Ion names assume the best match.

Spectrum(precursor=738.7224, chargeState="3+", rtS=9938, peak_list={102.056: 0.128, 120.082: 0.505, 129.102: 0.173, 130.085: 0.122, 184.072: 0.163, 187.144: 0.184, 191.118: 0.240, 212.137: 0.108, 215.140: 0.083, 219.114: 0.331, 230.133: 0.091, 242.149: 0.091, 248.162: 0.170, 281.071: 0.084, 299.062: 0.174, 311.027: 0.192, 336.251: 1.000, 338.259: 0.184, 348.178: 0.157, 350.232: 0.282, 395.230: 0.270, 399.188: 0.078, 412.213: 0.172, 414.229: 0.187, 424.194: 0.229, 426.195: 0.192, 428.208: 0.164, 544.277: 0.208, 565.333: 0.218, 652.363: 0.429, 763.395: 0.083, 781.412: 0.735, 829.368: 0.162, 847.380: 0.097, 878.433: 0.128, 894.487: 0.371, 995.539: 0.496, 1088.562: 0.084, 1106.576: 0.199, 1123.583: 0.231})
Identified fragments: y2 248.162, y3 395.230, y5 565.333, y6 652.363, y7 781.412, y8 894.487, y9 995.539, y10 1123.583, b2 219.114, y1-H2O 129.102, y1-NH3 130.085, y7-H2O 763.395, y10-NH3 1106.576, b5-H2O 544.277, b8-H2O 847.380, a2 191.118, internal TI-CO 187.144, internal TI 215.140, internal IQ 242.149, imm E 102.056, imm F 120.082
Sequence: FAETIESSIIQTIESGLFTK
Probability correct: 90%
Other candidates: none found
Elemental formula: C100H160N22O34
Calculated mass: 2213.1467 Da
Precursor error: -0.6 ppm
Cleavages seen: 9 of 19

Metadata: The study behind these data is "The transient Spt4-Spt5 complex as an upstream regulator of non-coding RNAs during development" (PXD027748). Taxonomy: Paramecium tetraurelia. Conditions of this sample: material: whole-cell extract; time: beginning of sexual cycle (meiosis); medium: WGP medium, then starved; extract: anti-FLAG immunoprecipitate. Digestion protease: trypsin. For these measurements the instrument was Q Exactive.